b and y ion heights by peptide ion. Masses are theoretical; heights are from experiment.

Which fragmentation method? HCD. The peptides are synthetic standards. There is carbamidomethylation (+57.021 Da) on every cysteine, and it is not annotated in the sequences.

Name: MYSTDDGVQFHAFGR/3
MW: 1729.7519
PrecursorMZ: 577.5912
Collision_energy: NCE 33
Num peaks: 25
175.119 278 y1
232.140 313 y2
294.156 126 y5++
295.111 255 b2
367.690 45 y6++
379.209 416 y3
382.143 80 b3
431.720 103 y7++
450.246 749 y4
481.254 65 y8++
509.764 369 y9++
567.278 172 y10++
587.305 847 y5
624.791 212 y11++
675.315 240 y12++
718.831 335 y13++
734.373 838 y6
800.363 47 y14++
862.432 999 y7
961.500 171 y8
1018.522 376 y9
1133.549 203 y10
1248.576 257 y11
1349.623 62 y12
1436.655 26 y13

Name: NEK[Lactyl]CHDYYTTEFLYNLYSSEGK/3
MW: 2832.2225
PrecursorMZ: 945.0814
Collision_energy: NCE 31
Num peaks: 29
147.113 191 y1
204.134 394 y2
244.093 171 b2
302.623 49 b4++
333.177 96 y3
392.198 26 y7++
420.209 352 y4
444.209 76 b3
507.241 758 y5
587.293 6 y10++
591.730 6 b8++
670.304 721 y6
692.777 26 b10++
725.348 45 y12++
741.298 216 b5
775.872 9 y13++
783.388 306 y7
830.833 31 b12++
897.431 648 y8
968.907 38 b14++
989.459 130 y16++
1019.389 16 b7
1060.495 999 y9
1173.579 359 y10
1283.500 18 b9
1320.647 233 y11
1344.066 13 b21++
1449.690 76 y12
1550.737 43 y13

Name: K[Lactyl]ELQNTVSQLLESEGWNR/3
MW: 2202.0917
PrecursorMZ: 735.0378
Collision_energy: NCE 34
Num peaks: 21
175.119 305 y1
289.162 150 y2
330.166 276 b2
393.703 218 b6++
443.237 180 b7++
443.250 180 b3
475.241 136 y3
532.263 500 y4
571.309 138 b4
607.325 73 b10++
661.305 268 y5
685.352 99 b5
748.337 842 y6
786.399 271 b6
877.380 987 y7
885.468 187 b7
990.464 999 y8
1100.558 105 b9
1103.548 220 y9
1231.607 115 y10
1318.639 313 y11

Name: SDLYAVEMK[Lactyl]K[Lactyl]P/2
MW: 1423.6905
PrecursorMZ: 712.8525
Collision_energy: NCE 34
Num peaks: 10
116.071 999 y1
203.066 239 b2
316.150 772 b3
316.187 988 y2
479.214 198 b4
516.303 100 y3
550.251 471 b5
649.319 165 b6
778.362 262 b7
909.402 125 b8

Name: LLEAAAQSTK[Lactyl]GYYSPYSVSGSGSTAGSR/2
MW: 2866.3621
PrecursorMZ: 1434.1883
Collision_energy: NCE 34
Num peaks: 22
175.119 149 y1
227.175 169 b2
319.172 243 y3
356.218 116 b3
390.210 92 y4
427.255 157 b4
491.257 96 y5
498.292 201 b5
569.329 118 b6
578.289 100 y6
635.311 182 y7
722.343 145 y8
779.364 307 y9
866.396 838 y10
965.465 216 y11
1052.497 375 y12
1215.560 105 y13
1312.613 999 y14
1399.645 774 y15
1562.708 461 y16
1725.771 106 y17
1782.793 366 y18